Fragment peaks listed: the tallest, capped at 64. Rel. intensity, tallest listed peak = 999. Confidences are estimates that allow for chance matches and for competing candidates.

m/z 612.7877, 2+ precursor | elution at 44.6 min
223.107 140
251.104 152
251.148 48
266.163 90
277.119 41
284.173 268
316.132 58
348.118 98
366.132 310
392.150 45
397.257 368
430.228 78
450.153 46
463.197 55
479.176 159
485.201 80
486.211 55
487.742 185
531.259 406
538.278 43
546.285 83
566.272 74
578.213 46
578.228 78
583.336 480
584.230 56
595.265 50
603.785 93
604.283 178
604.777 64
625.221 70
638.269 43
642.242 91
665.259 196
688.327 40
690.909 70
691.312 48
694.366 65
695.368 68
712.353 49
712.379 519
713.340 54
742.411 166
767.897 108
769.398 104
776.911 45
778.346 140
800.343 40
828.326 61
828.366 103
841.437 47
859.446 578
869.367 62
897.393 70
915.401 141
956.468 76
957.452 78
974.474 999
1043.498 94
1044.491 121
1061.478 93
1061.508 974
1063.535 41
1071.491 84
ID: YSDFEWLHK, 0.99
Modified residues: none; Elemental formula: C59H77N13O16; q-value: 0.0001
Fragment matches:
284.173,y2
397.257,y3
583.336,y4
712.379,y5
859.446,y6
430.228,y6²⁺
974.474,y7
487.742,y7²⁺
1061.508,y8
531.259,y8²⁺
251.104,b2
366.132,b3
642.242,b5
828.326,b6
266.163,y2-H2O
694.366,y5-H2O
841.437,y6-H2O
956.468,y7-H2O
957.452,y7-NH3
1043.498,y8-H2O
1044.491,y8-NH3
348.118,b3-H2O
223.107,a2
603.785,p-H2O²⁺
604.283,p-NH3²⁺
277.119,int(FE)
316.132,int(EW)
463.197,int(FEW)
479.176,int(SDFE)
566.272,int(EWLH)
578.228,int(DFEW)

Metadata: The sample under study is from Adineta vaga. Conditions of this sample: material: whole animal soluble protein extract. The digest was prepared with trypsin. The instrument in this experiment was timsTOF Pro.